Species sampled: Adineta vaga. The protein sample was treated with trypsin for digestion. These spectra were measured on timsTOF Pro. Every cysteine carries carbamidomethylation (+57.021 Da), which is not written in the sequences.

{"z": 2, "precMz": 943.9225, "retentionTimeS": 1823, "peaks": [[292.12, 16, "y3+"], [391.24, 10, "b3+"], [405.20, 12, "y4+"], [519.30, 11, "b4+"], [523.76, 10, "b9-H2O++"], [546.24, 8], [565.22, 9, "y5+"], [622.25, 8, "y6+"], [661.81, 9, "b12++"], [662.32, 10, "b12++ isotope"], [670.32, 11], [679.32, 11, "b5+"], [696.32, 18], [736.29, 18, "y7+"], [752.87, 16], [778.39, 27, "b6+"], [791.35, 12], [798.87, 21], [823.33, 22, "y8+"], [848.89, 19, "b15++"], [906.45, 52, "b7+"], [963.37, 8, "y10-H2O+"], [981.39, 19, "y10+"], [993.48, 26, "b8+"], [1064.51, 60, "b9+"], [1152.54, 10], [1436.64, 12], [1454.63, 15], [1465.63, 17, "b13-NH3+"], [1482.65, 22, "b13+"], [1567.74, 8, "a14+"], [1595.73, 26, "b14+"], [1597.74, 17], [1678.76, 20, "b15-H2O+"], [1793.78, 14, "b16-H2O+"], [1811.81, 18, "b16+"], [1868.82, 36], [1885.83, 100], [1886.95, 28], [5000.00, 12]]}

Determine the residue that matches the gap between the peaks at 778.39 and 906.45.
Gap: 128.06 | Match: glutamine (Q) | Residue mass: 128.06

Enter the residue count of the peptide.
17 amino acid residues.

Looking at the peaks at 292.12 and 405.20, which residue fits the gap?
Difference 113.08, in line with leucine or isoleucine (L/I) (residue mass 113.08).

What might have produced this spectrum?
KYVQCVQSASNGCITDG [almost certain]

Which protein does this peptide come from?
dihydroxy-acid dehydratase (IlvD, A0A4Y5R903), residues 574 to 590 (not unique: other genes encoding it, 8).